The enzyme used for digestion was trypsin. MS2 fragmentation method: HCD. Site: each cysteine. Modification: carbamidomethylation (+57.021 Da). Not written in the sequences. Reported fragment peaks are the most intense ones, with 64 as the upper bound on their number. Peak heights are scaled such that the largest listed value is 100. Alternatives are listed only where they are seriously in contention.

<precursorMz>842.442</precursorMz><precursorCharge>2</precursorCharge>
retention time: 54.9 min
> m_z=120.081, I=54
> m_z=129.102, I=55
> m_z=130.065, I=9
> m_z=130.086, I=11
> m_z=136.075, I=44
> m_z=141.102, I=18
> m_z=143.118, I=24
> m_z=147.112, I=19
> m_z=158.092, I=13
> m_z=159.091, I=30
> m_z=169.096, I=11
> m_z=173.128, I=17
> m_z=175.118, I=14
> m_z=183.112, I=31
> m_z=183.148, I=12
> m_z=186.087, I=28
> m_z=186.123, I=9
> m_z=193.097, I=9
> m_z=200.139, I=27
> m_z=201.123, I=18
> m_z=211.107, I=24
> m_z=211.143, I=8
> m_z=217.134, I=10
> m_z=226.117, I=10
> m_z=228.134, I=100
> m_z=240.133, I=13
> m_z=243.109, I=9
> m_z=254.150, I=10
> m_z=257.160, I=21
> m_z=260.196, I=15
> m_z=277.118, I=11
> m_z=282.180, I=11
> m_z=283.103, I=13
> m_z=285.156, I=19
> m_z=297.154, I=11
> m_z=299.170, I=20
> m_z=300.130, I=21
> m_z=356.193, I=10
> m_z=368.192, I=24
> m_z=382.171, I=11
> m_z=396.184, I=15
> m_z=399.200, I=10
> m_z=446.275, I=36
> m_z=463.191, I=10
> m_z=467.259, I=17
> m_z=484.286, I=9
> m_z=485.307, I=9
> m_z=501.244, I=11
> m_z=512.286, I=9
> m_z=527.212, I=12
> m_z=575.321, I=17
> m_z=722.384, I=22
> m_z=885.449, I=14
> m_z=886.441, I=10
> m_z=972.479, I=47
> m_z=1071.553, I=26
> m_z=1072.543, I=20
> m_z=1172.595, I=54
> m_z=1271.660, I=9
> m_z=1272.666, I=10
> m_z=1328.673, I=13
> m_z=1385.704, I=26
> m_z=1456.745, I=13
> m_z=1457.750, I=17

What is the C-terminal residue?
The residue is lysine (K).

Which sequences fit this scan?
1. LNAGGVTVSYFEWLK: 0.99

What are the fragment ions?
147.11 y1, 260.20 y2, 446.28 y3, 575.32 y4, 722.38 y5, 885.45 y6, 972.48 y7, 1071.55 y8, 1172.60 y9, 1271.66 y10, 1328.67 y11, 1385.70 y12, 1456.75 y13, 228.13 b2, 299.17 b3, 356.19 b4, 512.29 b6, 129.10 y1-H2O, 130.09 y1-NH3, 211.11 b2-NH3, 396.18 b5-NH3, 200.14 a2, 484.29 a6, 158.09 internal NA-CO, 173.13 internal VT-CO, 183.11 internal VT-H2O, 186.09 internal NA, 201.12 internal VT, 243.11 internal NAG, 277.12 internal FE, 285.16 internal AGGV, 300.13 internal NAGG, 527.21 internal SYFE, 120.08 imm(F), 136.08 imm(Y), 159.09 imm(W), 1272.67 y10 13C, 1457.75 y13 13C

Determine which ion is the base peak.
The signal at m/z 228.134 is annotated b2: the first 2 residues (LN), charge 1+.

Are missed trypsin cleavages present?
Missed sites: 0.

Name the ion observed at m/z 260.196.
m/z 260.196, ion y2, the last 2 residues (LK), charge 1+.